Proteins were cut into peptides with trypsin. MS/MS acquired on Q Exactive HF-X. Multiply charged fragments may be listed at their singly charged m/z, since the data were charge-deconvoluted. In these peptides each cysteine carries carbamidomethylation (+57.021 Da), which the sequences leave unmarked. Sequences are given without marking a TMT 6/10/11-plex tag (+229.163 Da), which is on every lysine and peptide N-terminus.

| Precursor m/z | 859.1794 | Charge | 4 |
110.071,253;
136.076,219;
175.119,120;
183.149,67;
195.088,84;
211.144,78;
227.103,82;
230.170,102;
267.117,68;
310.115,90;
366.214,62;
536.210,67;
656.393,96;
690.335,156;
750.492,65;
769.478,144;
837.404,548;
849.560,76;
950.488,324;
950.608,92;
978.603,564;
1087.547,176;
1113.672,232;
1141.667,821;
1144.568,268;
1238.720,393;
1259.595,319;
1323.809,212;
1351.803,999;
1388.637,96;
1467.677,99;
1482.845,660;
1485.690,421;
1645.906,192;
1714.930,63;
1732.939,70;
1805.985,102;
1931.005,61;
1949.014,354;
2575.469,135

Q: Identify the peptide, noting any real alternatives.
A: YKVEYPIMYSTDPEN(+0.98)GHIFNCIQR
Confidence in the match: 99%

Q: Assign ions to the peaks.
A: 175.119 -> y1, 690.335 -> y5, 837.404 -> y6, 950.488 -> y7, 1087.547 -> y8, 1144.568 -> y9, 1259.595 -> y10, 1388.637 -> y11, 1485.690 -> y12, 750.492 -> b2, 849.560 -> b3, 978.603 -> b4, 1141.667 -> b5, 1238.720 -> b6, 1351.803 -> b7, 1482.845 -> b8, 1645.906 -> b9, 1732.939 -> b10, 1949.014 -> b12, 1467.677 -> y12-H2O, 1714.930 -> b10-H2O, 1931.005 -> b12-H2O, 950.608 -> a4, 1113.672 -> a5, 1323.809 -> a7, 183.149 -> internal PI-CO, 195.088 -> internal GH, 211.144 -> internal PI, 227.103 -> internal PE, 310.115 -> internal N(+0.98)GH, 536.210 -> internal PEN(+0.98)GH, 110.071 -> H immonium, 136.076 -> Y immonium, 230.170 -> intact tag

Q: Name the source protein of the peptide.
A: Glutathione S-transferase 3, mitochondrial (MGST3, O14880), residues 36 to 59.

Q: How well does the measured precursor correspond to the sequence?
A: The error is -0.1 ppm relative to the theoretical m/z of 859.1795.

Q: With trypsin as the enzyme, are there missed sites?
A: 1 (after K2).

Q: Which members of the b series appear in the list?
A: b2, b3, b4, b5, b6, b7, b8, b9, b10 and b12.